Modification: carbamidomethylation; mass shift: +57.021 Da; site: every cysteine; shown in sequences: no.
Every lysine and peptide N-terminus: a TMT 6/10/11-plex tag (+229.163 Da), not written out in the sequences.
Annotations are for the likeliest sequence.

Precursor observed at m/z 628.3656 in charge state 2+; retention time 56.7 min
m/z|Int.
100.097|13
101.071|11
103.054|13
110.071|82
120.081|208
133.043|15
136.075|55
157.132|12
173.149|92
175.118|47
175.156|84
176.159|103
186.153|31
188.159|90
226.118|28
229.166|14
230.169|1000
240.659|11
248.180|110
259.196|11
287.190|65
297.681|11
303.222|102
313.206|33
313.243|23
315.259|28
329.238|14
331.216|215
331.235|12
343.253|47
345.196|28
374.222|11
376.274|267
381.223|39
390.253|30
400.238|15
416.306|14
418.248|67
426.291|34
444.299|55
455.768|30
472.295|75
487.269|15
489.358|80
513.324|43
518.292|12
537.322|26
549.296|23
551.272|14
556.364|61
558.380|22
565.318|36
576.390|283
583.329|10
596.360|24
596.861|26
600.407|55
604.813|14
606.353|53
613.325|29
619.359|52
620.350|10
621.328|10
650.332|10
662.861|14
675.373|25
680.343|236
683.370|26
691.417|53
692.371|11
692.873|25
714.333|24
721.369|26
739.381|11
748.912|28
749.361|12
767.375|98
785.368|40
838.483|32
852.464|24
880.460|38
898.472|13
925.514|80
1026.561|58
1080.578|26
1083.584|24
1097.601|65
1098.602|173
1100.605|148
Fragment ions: y1 (376.274), y2 (489.358), y3 (576.390), y4 (691.417), y5 (838.483), y6 (925.514), b1 (331.216), b2 (418.248), b3 (565.318), b4 (680.343), b5 (767.375), b6 (880.460), y3-H2O (558.380), b2-H2O (400.238), b5-H2O (749.361), a1 (303.222), a2 (390.253), a3 (537.322), a5 (739.381), a6 (852.464), precursor-H2O²⁺ (619.359), imm F (120.081), cleaved tag (230.169)
Hits:
1. TSFDSLK 0.99
PTMs: only the fixed ones; Intensity explained: 55%; Backbone bonds with an ion: 6 of 6; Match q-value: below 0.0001; Protein: Proline-serine-threonine phosphatase-interacting protein 1 (Pstpip1, P97814); Neutral mass: 1254.717 Da; Residues whose order the peaks leave open: none

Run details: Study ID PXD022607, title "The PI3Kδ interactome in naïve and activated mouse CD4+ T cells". The sample originates from Mus musculus. The sample: material: CD4+ T cell blasts; extract: streptavidin affinity purification; mixed: p110δ-AviTag vs control pull-down, unstimulated vs TCR-stimulated. The peptides come from proteins digested with trypsin. Instrument used: Q Exactive Plus. Fragmentation used: HCD.